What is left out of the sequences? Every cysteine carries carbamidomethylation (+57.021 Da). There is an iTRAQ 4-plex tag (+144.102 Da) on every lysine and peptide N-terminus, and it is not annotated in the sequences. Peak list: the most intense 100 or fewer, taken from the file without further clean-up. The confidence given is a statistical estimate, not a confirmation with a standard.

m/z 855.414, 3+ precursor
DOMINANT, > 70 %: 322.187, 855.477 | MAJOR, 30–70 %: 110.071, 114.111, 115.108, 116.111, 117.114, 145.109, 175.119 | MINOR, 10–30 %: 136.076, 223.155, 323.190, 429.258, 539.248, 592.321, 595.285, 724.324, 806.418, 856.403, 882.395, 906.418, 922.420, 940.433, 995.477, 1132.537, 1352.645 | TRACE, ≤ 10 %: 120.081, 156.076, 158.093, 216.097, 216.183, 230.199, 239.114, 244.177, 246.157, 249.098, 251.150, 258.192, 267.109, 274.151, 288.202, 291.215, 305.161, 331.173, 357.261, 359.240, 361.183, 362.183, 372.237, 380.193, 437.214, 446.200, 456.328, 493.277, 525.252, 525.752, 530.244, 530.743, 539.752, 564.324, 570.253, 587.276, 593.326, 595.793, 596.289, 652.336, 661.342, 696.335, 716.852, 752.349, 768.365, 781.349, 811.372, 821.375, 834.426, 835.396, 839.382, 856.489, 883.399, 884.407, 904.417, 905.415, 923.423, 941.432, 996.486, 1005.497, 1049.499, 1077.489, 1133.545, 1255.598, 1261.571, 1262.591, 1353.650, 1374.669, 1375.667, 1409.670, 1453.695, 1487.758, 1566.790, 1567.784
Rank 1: VANYCSTHLLEHITTNEDFR 99%
PTMs: only the fixed ones
Elemental formula: C108[13C]3H170N31[15N]O36S
Calculated monoisotopic mass: 2563.2247 Da
Bonds covered: 16 of 19
Protein match: Protein phosphatase 1B (Ppm1b, P36993)
Position in protein: 67-86
Organism: Mus musculus
Residues the ladder does not order: A2-N3, T15-E17
Peaks accounted for:
110.071: Imm-H
114.111: tag reporter
115.108: tag reporter
116.111: tag reporter
117.114: tag reporter
120.081: Imm-F
136.076: Imm-Y
145.109: tag ion
158.093: y1-NH3
175.119: y1
216.097: int(TN)
216.183: a1
223.155: int(HL-CO)
239.114: int(TH)
244.177: b1
249.098: int(EH-H2O)
251.150: int(HL)
267.109: int(EH)
305.161: y2-NH3
322.187: y2
323.190: y2 isotope
362.183: int(LEH-H2O)
380.193: int(LEH)
429.258: b3
437.214: y3
493.277: int(HLLE)
530.244: b8-H2O^2
530.743: b8-H2O^2 isotope
539.248: b8^2
539.752: b8^2 isotope
564.324: a4
587.276: b9-NH3^2
592.321: b4
593.326: b4 isotope
652.336: b10^2
716.852: b11^2
752.349: b5
781.349: y6
821.375: b6-H2O
839.382: b6
882.395: y7
883.399: y7 isotope
884.407: y7 2nd isotope
922.420: b7-H2O
923.423: b7-H2O isotope
940.433: b7
941.432: b7 isotope
995.477: y8
996.486: y8 isotope
1049.499: a8
1077.489: b8
1132.537: y9
1133.545: y9 isotope
1261.571: y10
1374.669: y11
1375.667: y11 isotope
1487.758: y12

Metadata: The biological material was derived from Mus musculus. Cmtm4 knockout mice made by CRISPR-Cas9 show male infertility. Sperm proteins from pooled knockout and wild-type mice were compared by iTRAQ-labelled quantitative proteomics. Recorded for this sample: material: sperm; itraq mix: Cmtm4 knockout and wild type. Digestion protease: trypsin. Recorded on Q Exactive.